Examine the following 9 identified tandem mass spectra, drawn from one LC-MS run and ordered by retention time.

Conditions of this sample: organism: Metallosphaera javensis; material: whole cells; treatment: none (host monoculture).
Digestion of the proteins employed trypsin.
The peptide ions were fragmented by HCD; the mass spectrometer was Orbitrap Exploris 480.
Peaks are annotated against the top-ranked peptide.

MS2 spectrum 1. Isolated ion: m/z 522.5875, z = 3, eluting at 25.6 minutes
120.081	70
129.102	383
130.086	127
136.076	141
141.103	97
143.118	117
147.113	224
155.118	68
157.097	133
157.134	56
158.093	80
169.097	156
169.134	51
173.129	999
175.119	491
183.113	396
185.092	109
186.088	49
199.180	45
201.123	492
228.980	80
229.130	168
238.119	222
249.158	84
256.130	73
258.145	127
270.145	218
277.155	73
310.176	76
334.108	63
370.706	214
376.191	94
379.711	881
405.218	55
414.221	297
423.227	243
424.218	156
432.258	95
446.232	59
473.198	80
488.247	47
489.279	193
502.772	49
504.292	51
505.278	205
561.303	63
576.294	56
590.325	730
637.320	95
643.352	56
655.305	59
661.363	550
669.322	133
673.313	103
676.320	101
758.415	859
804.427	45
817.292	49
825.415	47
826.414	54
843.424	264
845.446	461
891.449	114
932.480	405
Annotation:
  175.119 y1 +R
  432.258 y4 +GTV
  561.303 y5 +E
  676.320 y6 +D
  804.427 y7 +K
  891.449 y8 +S
  446.232 y8²⁺
  502.772 y9²⁺ +I
  576.294 y10²⁺ +M(+15.99)
  669.322 y12²⁺ +AD
  158.093 y1-NH3
  637.320 y12-CH4SO²⁺
  201.123 a2
Suggested sequence: EVADM(+15.99)ISKDEGTVR
Confidence in the match: high, 90%
PTMs: oxidation on M5; Bonds covered: 9 of 13; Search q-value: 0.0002; Order taken from the database: E1-V2, A3-D4, G11-V13
Likely interfering peptide: LSSPATLNSR (2+, m/z 523.29): y3 376.191, y4 489.279, y5 590.325, y6 661.363, y7 758.415, y8 845.446, y9 932.480

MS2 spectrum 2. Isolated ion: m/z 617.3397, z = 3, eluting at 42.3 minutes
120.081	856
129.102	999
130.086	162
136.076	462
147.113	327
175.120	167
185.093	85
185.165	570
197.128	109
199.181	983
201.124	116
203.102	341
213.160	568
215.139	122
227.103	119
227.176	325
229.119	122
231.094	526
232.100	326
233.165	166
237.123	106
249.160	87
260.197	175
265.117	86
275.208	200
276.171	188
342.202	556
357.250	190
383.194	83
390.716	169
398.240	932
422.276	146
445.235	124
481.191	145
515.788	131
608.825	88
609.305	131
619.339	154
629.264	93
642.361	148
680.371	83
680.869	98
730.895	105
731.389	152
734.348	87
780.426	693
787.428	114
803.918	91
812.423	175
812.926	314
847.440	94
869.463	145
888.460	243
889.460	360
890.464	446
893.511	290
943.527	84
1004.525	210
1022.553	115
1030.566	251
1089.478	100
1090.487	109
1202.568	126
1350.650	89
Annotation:
  147.113 y1 +K
  275.208 y2 +K
  422.276 y3 +F
  893.511 y8
  1030.566 y9 +H
  515.788 y9²⁺
  680.371 y12²⁺ +TDI
  730.895 y13²⁺ +T
  812.423 y14²⁺ +Y
  227.176 b2 +IL
  129.102 y1-H2O
  130.086 y1-NH3
  199.181 a2
  481.191 internal-YTTD
  120.081 immonium F
  136.076 immonium Y
  680.869 y12²⁺ M+1
  812.926 y14²⁺ M+1
Suggested sequence: ILYTTDIHGSDVIFKK
Confidence in the match: very high, 99%
PTMs: none; Bonds covered: 8 of 15; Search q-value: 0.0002; Order taken from the database: T5-I7, G9-I13

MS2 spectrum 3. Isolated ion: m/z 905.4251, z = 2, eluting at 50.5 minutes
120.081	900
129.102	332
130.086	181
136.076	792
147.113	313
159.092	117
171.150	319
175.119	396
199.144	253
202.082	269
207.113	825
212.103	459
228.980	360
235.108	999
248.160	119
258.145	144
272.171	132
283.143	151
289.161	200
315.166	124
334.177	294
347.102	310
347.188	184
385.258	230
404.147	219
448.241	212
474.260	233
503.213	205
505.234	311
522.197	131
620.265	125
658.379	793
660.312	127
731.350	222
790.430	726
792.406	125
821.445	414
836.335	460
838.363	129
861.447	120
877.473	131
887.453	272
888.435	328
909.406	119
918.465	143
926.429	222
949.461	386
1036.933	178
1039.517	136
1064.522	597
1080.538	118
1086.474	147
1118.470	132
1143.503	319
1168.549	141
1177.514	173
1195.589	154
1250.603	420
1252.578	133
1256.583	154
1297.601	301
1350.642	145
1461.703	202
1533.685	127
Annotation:
  147.113 y1 +K
  347.188 y3 +AE
  448.241 y4 +T
  658.379 y6 +PL
  821.445 y7 +Y
  1064.522 y9 +DQ
  1250.603 y10 +W
  1461.703 y12 +PN
  731.350 y12²⁺
  235.108 b2 +FS
  129.102 y1-H2O
  130.086 y1-NH3
  258.145 y2-H2O
  207.113 a2
  202.082 internal-SN
  212.103 internal-NP
  120.081 immonium F
  136.076 immonium Y
  159.092 immonium W
Suggested sequence: FSNPNWDQYPLTAEK
Confidence in the match: very high, 99%
PTMs: none; Bonds covered: 9 of 14; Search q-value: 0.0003; Order taken from the database: F1-S2, P4-N5, D7-Q8, P10-L11, A13-E14

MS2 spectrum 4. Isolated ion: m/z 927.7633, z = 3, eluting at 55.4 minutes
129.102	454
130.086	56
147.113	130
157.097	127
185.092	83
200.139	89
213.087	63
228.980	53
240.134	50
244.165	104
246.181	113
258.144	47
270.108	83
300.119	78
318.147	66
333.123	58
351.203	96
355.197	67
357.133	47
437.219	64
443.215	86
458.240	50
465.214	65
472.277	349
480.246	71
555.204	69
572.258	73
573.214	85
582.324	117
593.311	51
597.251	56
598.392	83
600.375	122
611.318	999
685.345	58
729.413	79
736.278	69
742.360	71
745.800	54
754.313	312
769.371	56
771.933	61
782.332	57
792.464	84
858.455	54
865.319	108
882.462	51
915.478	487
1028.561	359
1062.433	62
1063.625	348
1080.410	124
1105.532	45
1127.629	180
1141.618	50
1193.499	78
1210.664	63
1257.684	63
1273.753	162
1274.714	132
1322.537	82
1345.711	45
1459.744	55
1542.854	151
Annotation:
  147.113 y1 +K
  246.181 y2 +V
  472.277 y4 +PE
  600.375 y5 +K
  729.413 y6 +E
  858.455 y7 +E
  915.478 y8 +G
  458.240 y8²⁺
  1028.561 y9 +I
  1127.629 y10 +V
  1345.711 y12 +AM(+15.99)
  1459.744 y13 +N
  185.092 b2 +SP
  300.119 b3 +D
  573.214 b6 +GSE
  736.278 b7 +Y
  865.319 b8 +E
  1080.410 b10 +TN
  1193.499 b11 +L
  1322.537 b12 +E
  129.102 y1-H2O
  130.086 y1-NH3
  1210.664 y11-CH4SO
  555.204 b6-H2O
  157.097 a2
  270.108 internal-PDG
  318.147 internal-AM(+15.99)V
  333.123 internal-NAM(+15.99)
  355.197 internal-EKP
Suggested sequence: SPDGSEYETNLENAM(+15.99)VIGEEKPEVK
Confidence in the match: very high, 98%
PTMs: oxidation on M15; Bonds covered: 18 of 24; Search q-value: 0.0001; Order taken from the database: S1-P2, G4-E6, T9-N10, A14-M15, P22-E23

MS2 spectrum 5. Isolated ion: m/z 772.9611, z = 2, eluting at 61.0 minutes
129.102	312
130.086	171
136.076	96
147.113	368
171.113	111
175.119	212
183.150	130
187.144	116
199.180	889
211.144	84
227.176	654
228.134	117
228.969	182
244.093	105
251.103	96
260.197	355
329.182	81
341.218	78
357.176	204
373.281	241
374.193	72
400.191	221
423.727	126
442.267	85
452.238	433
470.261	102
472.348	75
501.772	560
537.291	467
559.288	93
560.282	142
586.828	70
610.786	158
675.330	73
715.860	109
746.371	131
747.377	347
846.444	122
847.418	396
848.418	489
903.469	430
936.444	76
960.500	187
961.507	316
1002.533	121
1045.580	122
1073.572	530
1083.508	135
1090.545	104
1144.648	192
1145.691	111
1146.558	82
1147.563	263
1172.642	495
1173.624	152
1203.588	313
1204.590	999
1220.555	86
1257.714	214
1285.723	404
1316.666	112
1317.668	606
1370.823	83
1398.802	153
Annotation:
  147.113 y1 +K
  260.197 y2 +L
  373.281 y3 +L
  472.348 y4 +V
  400.191 b4
  747.377 b7 +YAI
  374.193 b7²⁺
  846.444 b8 +V
  423.727 b8²⁺
  903.469 b9 +G
  452.238 b9²⁺
  1002.533 b10 +V
  501.772 b10²⁺
  1073.572 b11 +A
  537.291 b11²⁺
  1172.642 b12 +V
  586.828 b12²⁺
  1285.723 b13 +L
  1398.802 b14 +L
  129.102 y1-H2O
  130.086 y1-NH3
  1045.580 a11
  1144.648 a12
  1370.823 a14
  228.134 internal-GVA
  244.093 internal-AGD
  341.218 internal-AIVG
  136.076 immonium Y
Suggested sequence: RAGDYAIVGVAVLLK
Confidence in the match: very high, 99%
PTMs: none; Bonds covered: 9 of 14; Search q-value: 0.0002; Order taken from the database: R1-D4, Y5-I7
Likely interfering peptide: LLLGGEITAEELER (2+, m/z 771.92): y1 175.119, b2 227.176, y5 675.330, y6 746.371, y7 847.418, y8 960.500, y10 1146.558, y11 1203.588, y12 1316.666

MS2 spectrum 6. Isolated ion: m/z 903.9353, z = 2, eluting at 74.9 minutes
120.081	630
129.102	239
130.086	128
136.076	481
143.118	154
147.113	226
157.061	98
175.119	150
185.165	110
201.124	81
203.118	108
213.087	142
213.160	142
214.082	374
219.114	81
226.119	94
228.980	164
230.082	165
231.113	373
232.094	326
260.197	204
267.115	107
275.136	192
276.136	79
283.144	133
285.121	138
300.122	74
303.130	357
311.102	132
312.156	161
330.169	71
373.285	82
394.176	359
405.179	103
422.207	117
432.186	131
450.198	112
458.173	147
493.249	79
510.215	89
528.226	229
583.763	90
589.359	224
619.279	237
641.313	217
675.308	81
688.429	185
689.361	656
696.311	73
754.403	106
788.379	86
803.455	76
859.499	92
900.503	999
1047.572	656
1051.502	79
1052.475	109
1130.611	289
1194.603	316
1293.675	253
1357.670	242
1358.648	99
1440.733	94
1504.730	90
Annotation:
  147.113 y1 +K
  260.197 y2 +L
  373.285 y3 +I
  589.359 y5 +SE
  688.429 y6 +V
  803.455 y7 +D
  900.503 y8 +P
  1047.572 y9 +F
  1194.603 y10 +M(+15.99)
  1357.670 y11 +Y
  1504.730 y12 +F
  788.379 y13²⁺ +A
  232.094 b3 +SSG
  303.130 b4 +A
  450.198 b5 +F
  129.102 y1-H2O
  130.086 y1-NH3
  1130.611 y10-CH4SO
  1293.675 y11-CH4SO
  1440.733 y12-CH4SO
  157.061 b2-H2O
  214.082 b3-H2O
  285.121 b4-H2O
  432.186 b5-H2O
  275.136 a4
  213.087 internal-PD
  219.114 internal-AF
  276.136 internal-GAF
  312.156 internal-PDV
  330.169 internal-SEI
  458.173 internal-FYM(+15.99)
  528.226 internal-PDVSE
  641.313 internal-PDVSEI
  120.081 immonium F
  136.076 immonium Y
Suggested sequence: SSGAFYM(+15.99)FPDVSEILK
Confidence in the match: very high, 99%
PTMs: oxidation on M7; Bonds covered: 12 of 15; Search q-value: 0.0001; Order taken from the database: S1-G3, S12-E13

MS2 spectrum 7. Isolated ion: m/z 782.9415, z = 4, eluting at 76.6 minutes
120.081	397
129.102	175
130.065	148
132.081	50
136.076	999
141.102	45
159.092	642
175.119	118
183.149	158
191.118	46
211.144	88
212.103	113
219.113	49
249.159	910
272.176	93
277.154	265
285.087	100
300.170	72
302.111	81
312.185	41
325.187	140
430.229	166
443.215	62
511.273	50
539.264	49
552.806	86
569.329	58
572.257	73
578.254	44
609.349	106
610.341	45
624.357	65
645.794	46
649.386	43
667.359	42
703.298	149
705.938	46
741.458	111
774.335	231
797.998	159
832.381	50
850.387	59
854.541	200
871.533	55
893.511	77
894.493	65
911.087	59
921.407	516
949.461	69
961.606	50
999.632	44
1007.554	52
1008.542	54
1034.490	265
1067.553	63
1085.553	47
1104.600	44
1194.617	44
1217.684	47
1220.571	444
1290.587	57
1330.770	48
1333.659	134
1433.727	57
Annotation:
  430.229 y4
  871.533 y8
  705.938 y13²⁺
  741.458 y14²⁺ +A
  797.998 y15²⁺ +L
  854.541 y16²⁺ +L
  911.087 y17²⁺ +I
  961.606 y18²⁺ +T
  850.387 b7
  949.461 b8 +V
  129.102 y1-H2O
  832.381 b7-H2O
  1290.587 b11-H2O
  645.794 b11-H2O²⁺
  136.076 immonium Y
Suggested sequence: NYKEDLSVEETILLALNALKVTLKPGEK
Confidence in the match: high, 90%
PTMs: none; Bonds covered: 10 of 27; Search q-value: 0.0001; Order taken from the database: N1-S7, L16-K20, V21-K24, P25-K28
Likely interfering peptide: YIWDPITEKPLNPNLIWIFAMEMHR (4+, m/z 782.65): y1 175.119, b2 277.154, y3 443.215, y4 572.257, y5 703.298, y6 774.335, y7 921.407, y8 1034.490, y9 1220.571, y10 1333.659

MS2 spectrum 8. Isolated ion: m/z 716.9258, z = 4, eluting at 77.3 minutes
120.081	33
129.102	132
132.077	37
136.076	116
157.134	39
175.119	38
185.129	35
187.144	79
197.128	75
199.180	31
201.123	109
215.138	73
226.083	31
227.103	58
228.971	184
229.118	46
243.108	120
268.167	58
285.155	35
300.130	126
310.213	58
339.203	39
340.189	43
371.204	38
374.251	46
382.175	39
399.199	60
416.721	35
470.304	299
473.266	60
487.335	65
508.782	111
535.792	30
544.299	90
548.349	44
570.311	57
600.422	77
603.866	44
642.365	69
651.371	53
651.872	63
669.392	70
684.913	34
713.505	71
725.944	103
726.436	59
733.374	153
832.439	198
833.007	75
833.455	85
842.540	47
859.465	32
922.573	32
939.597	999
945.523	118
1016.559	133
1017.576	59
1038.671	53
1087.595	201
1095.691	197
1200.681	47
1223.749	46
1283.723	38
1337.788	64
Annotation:
  175.119 y1 +R
  374.251 y3 +KA
  487.335 y4 +I
  600.422 y5 +I
  713.505 y6 +I
  842.540 y7 +E
  939.597 y8 +P
  470.304 y8²⁺
  1038.671 y9 +V
  1095.691 y10 +G
  548.349 y10²⁺
  1223.749 y11 +Q
  1337.788 y12 +N
  669.392 y12²⁺
  725.944 y13²⁺ +L
  833.007 y15²⁺ +TL
  570.311 b5
  733.374 b6 +Y
  832.439 b7 +V
  416.721 b7²⁺
  945.523 b8 +L
  473.266 b8²⁺
  1016.559 b9 +A
  508.782 b9²⁺
  1087.595 b10 +A
  544.299 b10²⁺
  1200.681 b11 +L
  651.371 b12²⁺ +T
  922.573 y8-NH3
  603.866 y11-NH3²⁺
  535.792 b10-NH3²⁺
  1283.723 b12-H2O
  642.365 b12-H2O²⁺
  157.134 internal-LA-CO
  185.129 internal-LA
  187.144 internal-LT-CO
  197.128 internal-PV
  215.138 internal-LT
  227.103 internal-PE
  243.108 internal-NQ
  285.155 internal-QGV
  300.130 internal-NQG
  340.189 internal-PEI
  399.199 internal-NQGV
  136.076 immonium Y
  651.872 b12²⁺ M+1
Suggested sequence: KPVMNYVLAALTLLNQGVPEIIIKAR
Confidence in the match: very high, 99%
PTMs: none; Bonds covered: 20 of 25; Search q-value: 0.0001; Order taken from the database: K1-N5, K24-A25

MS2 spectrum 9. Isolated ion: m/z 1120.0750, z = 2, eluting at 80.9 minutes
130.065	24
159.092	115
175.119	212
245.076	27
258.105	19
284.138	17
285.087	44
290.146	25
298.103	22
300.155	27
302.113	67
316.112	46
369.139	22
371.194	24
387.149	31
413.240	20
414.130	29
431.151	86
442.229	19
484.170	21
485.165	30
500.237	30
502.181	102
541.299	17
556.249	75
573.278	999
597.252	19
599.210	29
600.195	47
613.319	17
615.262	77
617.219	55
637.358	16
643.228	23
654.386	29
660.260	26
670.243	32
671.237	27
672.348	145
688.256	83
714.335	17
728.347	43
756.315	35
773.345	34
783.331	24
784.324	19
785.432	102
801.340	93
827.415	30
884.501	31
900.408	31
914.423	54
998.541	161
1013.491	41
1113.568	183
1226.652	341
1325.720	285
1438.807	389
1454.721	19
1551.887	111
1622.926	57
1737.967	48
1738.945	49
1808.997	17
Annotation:
  175.119 y1 +R
  290.146 y2 +D
  573.278 y4 +PW
  672.348 y5 +V
  785.432 y6 +L
  884.501 y7 +V
  998.541 y8 +N
  1113.568 y9 +D
  1226.652 y10 +L
  1325.720 y11 +V
  1438.807 y12 +L
  1551.887 y13 +I
  1622.926 y14 +A
  1808.997 y16 +AD
  302.113 b2 +WD
  431.151 b3 +E
  617.219 b5 +AD
  688.256 b6 +A
  801.340 b7 +I
  914.423 b8 +L
  1013.491 b9 +V
  1454.721 b13
  556.249 y4-NH3
  599.210 b5-H2O
  670.243 b6-H2O
  783.331 b7-H2O
  660.260 a6
  773.345 a7
  245.076 internal-DE
  284.138 internal-PW
  298.103 internal-DEA-H2O
  300.155 internal-DAI
  316.112 internal-DEA
  371.194 internal-ADAI
  387.149 internal-EADA
  413.240 internal-DAIL
  442.229 internal-VLDN
  159.092 immonium W
Suggested sequence: WDEADAILVLDNVLVPWDR
Confidence in the match: very high, 99%
PTMs: none; Bonds covered: 15 of 18; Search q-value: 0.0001; Order taken from the database: W1-D2, A4-D5, P16-W17